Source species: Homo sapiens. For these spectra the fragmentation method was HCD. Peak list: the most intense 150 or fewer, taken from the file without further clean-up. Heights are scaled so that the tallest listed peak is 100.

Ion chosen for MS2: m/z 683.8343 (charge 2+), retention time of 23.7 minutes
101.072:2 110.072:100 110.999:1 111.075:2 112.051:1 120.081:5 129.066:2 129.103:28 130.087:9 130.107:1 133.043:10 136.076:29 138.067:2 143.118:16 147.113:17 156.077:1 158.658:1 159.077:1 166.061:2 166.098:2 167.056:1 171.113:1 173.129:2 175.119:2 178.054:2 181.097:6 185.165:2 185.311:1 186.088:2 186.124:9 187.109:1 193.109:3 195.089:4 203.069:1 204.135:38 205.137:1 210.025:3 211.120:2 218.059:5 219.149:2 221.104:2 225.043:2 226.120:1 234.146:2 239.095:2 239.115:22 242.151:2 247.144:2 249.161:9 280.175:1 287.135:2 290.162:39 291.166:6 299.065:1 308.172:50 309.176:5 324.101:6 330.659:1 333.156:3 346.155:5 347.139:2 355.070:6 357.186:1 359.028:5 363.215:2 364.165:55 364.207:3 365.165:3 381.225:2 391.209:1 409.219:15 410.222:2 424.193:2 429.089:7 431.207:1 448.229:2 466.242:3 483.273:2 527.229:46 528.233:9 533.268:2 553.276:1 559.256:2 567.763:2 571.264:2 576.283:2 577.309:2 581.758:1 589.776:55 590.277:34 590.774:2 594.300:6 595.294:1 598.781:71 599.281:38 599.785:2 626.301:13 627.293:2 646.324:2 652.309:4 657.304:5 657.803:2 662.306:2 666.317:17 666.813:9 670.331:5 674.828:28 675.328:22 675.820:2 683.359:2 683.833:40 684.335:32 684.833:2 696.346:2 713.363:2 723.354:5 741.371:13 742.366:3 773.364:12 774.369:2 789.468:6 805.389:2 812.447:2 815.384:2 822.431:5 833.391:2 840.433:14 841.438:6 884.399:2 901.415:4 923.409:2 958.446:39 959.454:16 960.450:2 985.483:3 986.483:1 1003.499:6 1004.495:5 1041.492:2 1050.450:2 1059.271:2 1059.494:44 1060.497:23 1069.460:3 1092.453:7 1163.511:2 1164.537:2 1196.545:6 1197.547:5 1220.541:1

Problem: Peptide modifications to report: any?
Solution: Yes. Present: carbamidomethylation on C10.

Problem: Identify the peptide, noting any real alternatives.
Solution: {"GIHTGQFVYC[+57.0215]GK": 0.99}

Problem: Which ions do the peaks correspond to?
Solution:
147.113  y1+
204.135  y2+
364.165  y3+
527.229  y4+
626.301  y5+
773.364  y6+
901.415  y7+
958.446  y8+
1059.494  y9+
1196.545  y10+
598.781  y10++
171.113  b2+
308.172  b3+
409.219  b4+
466.242  b5+
594.300  b6+
741.371  b7+
840.433  b8+
1003.499  b9+
1220.541  b11+
129.103  y1-H2O+
130.087  y1-NH3+
186.124  y2-H2O+
187.109  y2-NH3+
346.155  y3-H2O+
347.139  y3-NH3+
884.399  y7-NH3+
1041.492  y9-H2O+
589.776  y10-H2O++
646.324  y11-H2O++
290.162  b3-H2O+
391.209  b4-H2O+
448.229  b5-H2O+
576.283  b6-H2O+
723.354  b7-H2O+
822.431  b8-H2O+
985.483  b9-H2O+
143.118  a2+
280.175  a3+
381.225  a4+
812.447  a8+
674.828  precursor-H2O++
683.833  precursor++
159.077  internal TG
186.088  internal GQ
211.120  internal HT-CO
218.059  internal C[+57.0215]G
219.149  internal FV-CO
221.104  internal HT-H2O
239.115  internal HT
247.144  internal FV
287.135  internal TGQ
324.101  internal YC[+57.0215]
333.156  internal GQF
424.193  internal HTGQ
101.072  Q immonium
110.072  H immonium
120.081  F immonium
133.043  C(cam) immonium
136.076  Y immonium
111.075  H immonium 13C
130.107  y1-H2O+ 13C
205.137  y2+ 13C
291.166  b3-H2O+ 13C
309.176  b3+ 13C
365.165  y3+ 13C
410.222  b4+ 13C
528.233  y4+ 13C
590.277  y10-H2O++ 13C
590.774  y10-H2O++ 13C2
599.281  y10++ 13C
599.785  y10++ 13C2
675.328  precursor-H2O++ 13C
684.335  precursor++ 13C
684.833  precursor++ 13C2
774.369  y6+ 13C
841.438  b8+ 13C
959.454  y8+ 13C
960.450  y8+ 13C2
986.483  b9-H2O+ 13C
1004.495  b9+ 13C
1060.497  y9+ 13C
1197.547  y10+ 13C

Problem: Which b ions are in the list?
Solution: b2, b3, b4, b5, b6, b7, b8, b9 and b11.

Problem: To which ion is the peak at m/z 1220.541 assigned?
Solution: The peak at m/z 1220.541 is the ion b11+, which here means the first 11 residues (GIHTGQFVYCG), charge 1+.